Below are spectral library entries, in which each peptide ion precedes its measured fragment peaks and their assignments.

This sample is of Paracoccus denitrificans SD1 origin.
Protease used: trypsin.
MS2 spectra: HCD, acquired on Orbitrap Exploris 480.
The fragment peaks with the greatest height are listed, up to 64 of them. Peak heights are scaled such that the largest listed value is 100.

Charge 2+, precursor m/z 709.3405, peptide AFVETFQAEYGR
109.396/4.5%
110.072/4.5%
120.081/87.9% imm F
129.102/14.7%
136.076/5.6% imm Y
175.119/19.0% y1
191.118/64.1% a2
201.123/12.3% int(VE-CO)
216.098/4.7%
217.136/5.2%
219.113/100.0% b2
219.148/6.5% int(FV-CO)
229.117/20.5% int(VE)
232.141/11.8% y2
245.131/10.8%
247.108/6.0%
247.143/4.5% int(FV)
249.122/7.5% int(TF)
257.124/4.3%
273.159/4.9%
276.133/7.5% int(FQ)
277.117/7.7%
288.203/5.2%
292.129/39.9%
312.155/5.1% int(VET-H2O)
318.144/10.7%
318.181/21.2% b3
330.167/6.0% int(VET)
335.171/4.2%
345.155/4.0%
363.166/17.4%
389.181/7.9%
395.204/17.8% y3
406.210/6.4%
416.192/4.4%
416.261/6.0%
434.203/7.0%
447.223/7.5% b4
449.213/4.1%
487.298/15.2%
524.246/16.1% y4
548.267/3.9% b5
591.281/7.5% y10-H2O 2+
595.283/35.4% y5
600.384/10.5%
705.329/4.2% y6-H2O
706.313/7.1% y6-NH3
723.340/33.1% y6
728.441/13.8%
799.476/27.1%
814.477/7.3%
815.484/10.0%
870.395/39.8%
927.539/23.8%
930.502/4.3%
931.507/6.1%
971.458/64.8% y8
975.570/7.6%
984.558/86.3%
1055.595/48.0%
1082.484/13.5% y9-H2O
1100.501/73.1% y9
1126.631/13.1%
1199.568/32.7% y10
Certainty: high, 99%

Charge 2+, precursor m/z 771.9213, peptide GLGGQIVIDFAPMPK
110.072/52.7%
120.081/50.1% imm F
129.102/16.0% y1-H2O
136.076/41.0%
143.118/34.2% a2
159.091/14.8%
171.113/17.4% b2
175.119/46.6%
186.088/28.0%
212.103/26.4%
215.139/17.1%
216.097/12.1%
227.114/45.6%
228.134/15.6% b3
231.114/18.5%
243.109/43.9% int(GGQ)
243.134/16.7%
244.166/51.8% y2
249.123/43.8%
288.203/14.0%
303.177/23.6%
311.171/15.6%
325.186/12.5%
328.197/13.5%
358.683/23.8%
368.193/17.3%
385.152/13.3%
396.187/8.2% b5-NH3
403.161/21.3%
413.220/16.8%
428.225/14.2%
472.259/56.7% y4
474.198/17.6%
499.226/15.4%
526.303/17.2% b6
543.296/15.8% y5
690.365/23.6% y6
711.384/26.8%
716.357/100.0%
762.906/28.2%
805.384/27.7% y7
820.410/16.3%
826.415/22.4%
827.401/15.6%
838.441/19.1%
845.398/37.6%
861.897/14.8%
898.450/15.0%
912.569/12.8%
918.474/51.3% y8
939.506/14.2%
944.488/17.0%
1001.498/19.7%
1017.543/59.4% y9
1043.607/14.6%
1061.029/7.8%
1061.537/18.9%
1116.521/48.6%
1130.628/47.4% y10
1187.664/15.2%
1247.564/21.4%
1287.730/18.0%
1315.723/44.8%
1372.743/12.9%
Certainty: high, 99%

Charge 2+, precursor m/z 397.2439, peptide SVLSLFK
59.050/1.0%
60.045/5.8% a1
67.487/2.0%
69.479/1.9%
70.066/2.0%
72.082/13.6% imm V
84.082/2.8% imm K-NH3
86.097/25.0% imm L/I
87.055/3.3%
97.364/1.9%
103.039/11.1%
114.092/4.0%
120.081/3.3% imm F
129.102/4.7% y1-H2O
130.086/3.2% y1-NH3
147.065/3.5%
147.113/7.1% y1
159.113/100.0% a2
173.128/2.3% int(LS-CO)
185.165/1.0%
187.108/25.1% b2
201.124/3.7% int(LS)
276.170/2.0% y2-H2O
294.181/16.1% y2
296.197/10.0% int(LSL-H2O)
314.208/3.8% int(LSL)
407.262/4.0% y3
433.279/1.2%
494.298/12.7% y4
589.374/2.0% y5-H2O
607.381/34.3% y5
Certainty: high, 99%

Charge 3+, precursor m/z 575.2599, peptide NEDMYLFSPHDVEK
120.081/41.1% imm F
127.050/8.9%
129.102/22.2% y1-H2O
130.065/10.9%
136.076/35.0% imm Y
147.113/10.8% y1
157.097/12.5%
159.092/21.9%
172.072/23.0%
173.129/8.6%
175.119/23.1%
183.149/16.4%
199.071/8.1%
211.144/13.6%
215.139/15.9%
216.098/18.4% a2
217.136/10.7%
219.080/8.4%
226.118/32.8%
233.132/10.9%
243.134/9.4%
244.093/13.9% b2
244.165/10.6%
247.074/11.2%
249.160/11.7%
274.118/8.6%
297.155/30.5%
362.684/10.0% y6 2+
368.230/9.6%
396.224/29.9%
406.200/8.2% y7 2+
410.138/8.1%
410.240/14.3%
455.746/14.7%
474.267/23.8%
509.309/8.4%
509.805/11.0%
518.319/64.0%
584.317/19.8%
603.310/29.6%
627.310/10.7% y5
640.414/100.0%
677.357/15.2%
716.394/33.6%
724.361/27.5% y6
734.384/18.1%
734.876/13.3%
739.482/20.7%
773.427/24.5%
774.440/8.1%
795.424/20.8%
810.519/43.3%
811.391/20.5% y7
812.409/16.9%
831.420/29.8%
889.447/7.9%
905.430/7.7%
908.509/11.2%
910.484/21.0%
920.397/8.3%
938.580/24.0%
958.460/27.9% y8
978.486/14.7%
1071.552/10.5% y9
Certainty: high, 99%